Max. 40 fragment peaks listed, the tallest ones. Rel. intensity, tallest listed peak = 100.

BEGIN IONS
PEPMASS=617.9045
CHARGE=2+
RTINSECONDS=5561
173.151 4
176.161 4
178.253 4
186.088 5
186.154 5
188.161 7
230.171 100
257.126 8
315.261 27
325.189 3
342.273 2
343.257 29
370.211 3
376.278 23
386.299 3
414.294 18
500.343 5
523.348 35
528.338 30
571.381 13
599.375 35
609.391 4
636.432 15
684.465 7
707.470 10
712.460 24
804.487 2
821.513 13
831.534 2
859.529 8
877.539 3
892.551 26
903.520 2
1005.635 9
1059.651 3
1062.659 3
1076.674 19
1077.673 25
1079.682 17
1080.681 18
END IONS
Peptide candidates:
* (+229.16)-IANAIFK(+229.16) 99%
Modified residues: a TMT 6/10/11-plex tag on the N-terminus and a TMT 6/10/11-plex tag on K7
Monoisotopic mass: 1233.7851 Da
Explained intensity: 78%
Backbone bonds with an ion: 6 of 6
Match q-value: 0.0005
Taxon: Desulfitobacterium hafniense
Order not shown by the fragments: none
Marked peaks: {"186.088": "int(AN)", "230.171": "intact tag", "257.126": "int(ANA)", "315.261": "a(1)", "343.257": "b(1)", "370.211": "int(ANAI)", "376.278": "y(1)", "386.299": "a(2)", "414.294": "b(2)", "500.343": "a(3)", "523.348": "y(2)", "528.338": "b(3)", "571.381": "a(4)", "599.375": "b(4)", "609.391": "prec-NH3++", "636.432": "y(3)", "684.465": "a(5)", "707.470": "y(4)", "712.460": "b(5)", "804.487": "y(5)-NH3", "821.513": "y(5)", "831.534": "a(6)", "859.529": "b(6)", "892.551": "y(6)"}

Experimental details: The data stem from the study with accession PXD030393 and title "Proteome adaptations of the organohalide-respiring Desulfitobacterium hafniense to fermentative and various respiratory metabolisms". Taxonomy: Desulfitobacterium hafniense DCB-2. Experimental condition: strain: DCB-2; material: cells; extract: OFF-Gel peptide fraction; fraction: 12. Proteins were proteolysed with trypsin. The instrument was Orbitrap Fusion Lumos, and the fragmentation method was HCD.